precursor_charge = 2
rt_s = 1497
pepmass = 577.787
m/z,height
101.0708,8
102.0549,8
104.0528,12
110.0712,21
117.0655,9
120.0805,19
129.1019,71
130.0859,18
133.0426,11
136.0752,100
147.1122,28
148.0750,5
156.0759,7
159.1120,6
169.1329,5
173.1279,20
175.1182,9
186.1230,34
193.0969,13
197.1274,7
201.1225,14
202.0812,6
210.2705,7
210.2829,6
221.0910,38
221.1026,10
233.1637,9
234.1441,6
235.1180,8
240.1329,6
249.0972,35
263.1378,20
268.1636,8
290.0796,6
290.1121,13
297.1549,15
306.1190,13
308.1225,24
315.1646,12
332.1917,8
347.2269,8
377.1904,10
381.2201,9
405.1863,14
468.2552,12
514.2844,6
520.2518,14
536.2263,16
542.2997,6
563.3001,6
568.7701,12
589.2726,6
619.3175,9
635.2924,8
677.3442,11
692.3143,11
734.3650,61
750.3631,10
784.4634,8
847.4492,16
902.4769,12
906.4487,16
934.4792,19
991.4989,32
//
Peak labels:
- 147.1122: y(1) +K
- 347.2269: y(3) +SI
- 563.3001: y(5) +TD
- 677.3442: y(6) +N
- 734.3650: y(7) +G
- 847.4492: y(8) +L
- 934.4792: y(9) +S
- 991.4989: y(10) +G
- 221.0910: b(2) +YG
- 308.1225: b(3) +S
- 129.1019: y(1)-18
- 130.0859: y(1)-17
- 290.1121: b(3)-18
- 193.0969: a(2)
- 315.1646: GSLG internal
- 136.0752: immonium Y
Candidate peptides:
- YGSLGNTDSIK (confidence 99%)
Modifications: none
Molecular formula: C49H79N13O19
Bonds covered: 8 of 10
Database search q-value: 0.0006
Protein: Lipoxygenase homology domain-containing protein 1-like (LOC116288379, A0A6P8HEM2)
Protein positions: 54-64
Precursor neutral mass: 1153.559 Da
Specificity: one end was not made by the enzyme

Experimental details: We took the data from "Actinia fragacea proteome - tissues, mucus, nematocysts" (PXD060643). Derived from Actinia fragacea. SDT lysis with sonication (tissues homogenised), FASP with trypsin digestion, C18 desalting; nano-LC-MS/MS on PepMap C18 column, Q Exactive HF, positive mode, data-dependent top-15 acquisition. Digested with trypsin. Instrument: Q Exactive HF; fragmentation: HCD.